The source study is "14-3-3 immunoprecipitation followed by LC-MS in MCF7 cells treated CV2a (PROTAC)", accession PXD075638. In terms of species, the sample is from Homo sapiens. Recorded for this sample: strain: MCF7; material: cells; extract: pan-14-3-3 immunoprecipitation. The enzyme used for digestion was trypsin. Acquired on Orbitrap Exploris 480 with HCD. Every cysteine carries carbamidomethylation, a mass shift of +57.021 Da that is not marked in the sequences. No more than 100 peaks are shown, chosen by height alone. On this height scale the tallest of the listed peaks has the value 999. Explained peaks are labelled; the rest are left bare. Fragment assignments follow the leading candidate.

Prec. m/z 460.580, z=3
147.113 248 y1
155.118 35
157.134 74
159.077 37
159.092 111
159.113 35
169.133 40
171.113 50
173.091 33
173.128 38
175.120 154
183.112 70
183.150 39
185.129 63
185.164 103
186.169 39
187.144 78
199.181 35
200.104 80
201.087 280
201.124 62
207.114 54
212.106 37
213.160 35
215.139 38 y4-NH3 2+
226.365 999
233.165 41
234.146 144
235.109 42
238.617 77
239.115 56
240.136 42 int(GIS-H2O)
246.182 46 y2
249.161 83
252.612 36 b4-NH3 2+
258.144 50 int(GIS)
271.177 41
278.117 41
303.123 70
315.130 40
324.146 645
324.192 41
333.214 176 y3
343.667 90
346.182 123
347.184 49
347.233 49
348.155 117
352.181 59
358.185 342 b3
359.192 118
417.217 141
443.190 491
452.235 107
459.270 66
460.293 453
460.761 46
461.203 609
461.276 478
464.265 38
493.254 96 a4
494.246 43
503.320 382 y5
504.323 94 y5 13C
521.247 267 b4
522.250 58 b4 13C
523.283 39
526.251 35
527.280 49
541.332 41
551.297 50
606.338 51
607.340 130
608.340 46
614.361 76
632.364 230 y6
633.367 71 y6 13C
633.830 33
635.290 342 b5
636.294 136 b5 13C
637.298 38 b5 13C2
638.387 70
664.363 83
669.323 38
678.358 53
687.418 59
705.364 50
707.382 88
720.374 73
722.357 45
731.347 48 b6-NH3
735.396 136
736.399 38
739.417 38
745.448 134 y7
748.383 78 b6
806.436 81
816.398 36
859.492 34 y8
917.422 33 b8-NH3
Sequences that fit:
* RSNYNLEGISVK	0.99
Chemical formula: C59H98N18O20
Theoretical neutral mass: 1378.7205 Da
Bond coverage: 8 of 11
Source protein: Echinoderm microtubule-associated protein-like 3 (EML3, Q32P44)
Taxon: Homo sapiens
Order not shown by the fragments: R1-N3, G8-I9